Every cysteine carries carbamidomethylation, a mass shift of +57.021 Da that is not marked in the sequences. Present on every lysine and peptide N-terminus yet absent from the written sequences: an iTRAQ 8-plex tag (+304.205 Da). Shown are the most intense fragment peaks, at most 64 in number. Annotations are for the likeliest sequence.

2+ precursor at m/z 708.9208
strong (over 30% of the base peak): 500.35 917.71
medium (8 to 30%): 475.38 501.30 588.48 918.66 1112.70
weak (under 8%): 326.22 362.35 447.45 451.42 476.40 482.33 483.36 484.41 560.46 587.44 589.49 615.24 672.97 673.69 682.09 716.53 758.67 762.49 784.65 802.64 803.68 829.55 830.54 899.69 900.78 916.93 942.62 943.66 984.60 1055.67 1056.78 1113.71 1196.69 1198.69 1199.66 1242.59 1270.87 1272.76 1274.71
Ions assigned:
- y4, 500.35
- y7, 829.55
- y8, 942.62
- y9, 1055.67
- b1, 362.35
- b2, 475.38
- b3, 588.48
- b5, 802.64
- b6, 917.71
- b8, 1113.71
- y4-NH3, 483.36
- b6-H2O, 899.69
- a2, 447.45
- a3, 560.46
- b2+i, 476.40
- y4-NH3+i, 484.41
- y4+i, 501.30
- b3+i, 589.49
- b5+i, 803.68
- y7+i, 830.54
- b6-H2O+i, 900.78
- b6+i, 918.66
- y8+i, 943.66
- y9+i, 1056.78
Rank 1: GLLLTDPVER (firm, 99%)
Monoisotopic mass: 1415.8291 Da | Precursor mass error: -1.4 ppm | Matched intensity: 85% | Backbone bonds with an ion: 6 of 9 | Neutral mass: 1415.827 Da | Order not fixed by the main ion series: L4-T5, P7-V8, E9-R10

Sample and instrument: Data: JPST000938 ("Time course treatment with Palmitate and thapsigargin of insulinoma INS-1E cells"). organism=Rattus rattus. Sample details: material: INS-1E insulinoma cells; strain: INS-1E. The sample was digested using trypsin. The fragmentation method was CID, and the measurements were made on LTQ Orbitrap Velos. Fragment masses are of low resolution, good to about 0.5 m/z.